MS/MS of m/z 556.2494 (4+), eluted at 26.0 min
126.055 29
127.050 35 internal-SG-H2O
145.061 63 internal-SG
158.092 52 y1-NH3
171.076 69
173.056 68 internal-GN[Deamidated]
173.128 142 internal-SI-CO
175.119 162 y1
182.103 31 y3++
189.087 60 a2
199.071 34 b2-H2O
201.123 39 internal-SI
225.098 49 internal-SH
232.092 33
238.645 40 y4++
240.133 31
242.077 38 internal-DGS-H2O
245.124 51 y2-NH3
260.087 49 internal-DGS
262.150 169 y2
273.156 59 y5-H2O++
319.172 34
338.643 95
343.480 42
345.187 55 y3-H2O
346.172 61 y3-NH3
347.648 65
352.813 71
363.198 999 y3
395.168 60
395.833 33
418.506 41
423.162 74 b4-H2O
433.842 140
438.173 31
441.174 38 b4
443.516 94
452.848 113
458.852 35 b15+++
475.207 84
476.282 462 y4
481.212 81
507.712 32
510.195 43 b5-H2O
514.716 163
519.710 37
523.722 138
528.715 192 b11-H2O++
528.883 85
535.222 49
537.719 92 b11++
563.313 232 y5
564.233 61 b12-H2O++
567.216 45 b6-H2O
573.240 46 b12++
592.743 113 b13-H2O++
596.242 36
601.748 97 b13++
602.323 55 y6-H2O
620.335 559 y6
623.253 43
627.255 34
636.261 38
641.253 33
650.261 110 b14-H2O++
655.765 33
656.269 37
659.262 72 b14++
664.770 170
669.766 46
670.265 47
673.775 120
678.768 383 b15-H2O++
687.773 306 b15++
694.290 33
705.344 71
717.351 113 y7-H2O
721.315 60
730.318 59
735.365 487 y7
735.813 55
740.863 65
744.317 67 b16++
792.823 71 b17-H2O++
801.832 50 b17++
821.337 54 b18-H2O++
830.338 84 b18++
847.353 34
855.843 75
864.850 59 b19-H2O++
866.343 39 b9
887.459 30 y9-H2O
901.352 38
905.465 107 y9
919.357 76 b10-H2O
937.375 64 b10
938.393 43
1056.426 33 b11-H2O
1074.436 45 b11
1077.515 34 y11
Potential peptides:
* ESSHSGHGSAHAGN[Deamidated]GLDGSITSR	98%
Modifications: deamidation on N14; Formula: C87H136N32O37; Theoretical neutral mass: 2220.9744 Da; Precursor error: -2.7 ppm; Backbone bonds with an ion: 15 of 22; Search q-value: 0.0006

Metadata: The origin of the sample is Marchantia polymorpha. Enzyme used for proteolysis: trypsin. Instrument: Orbitrap Exploris 480, HCD.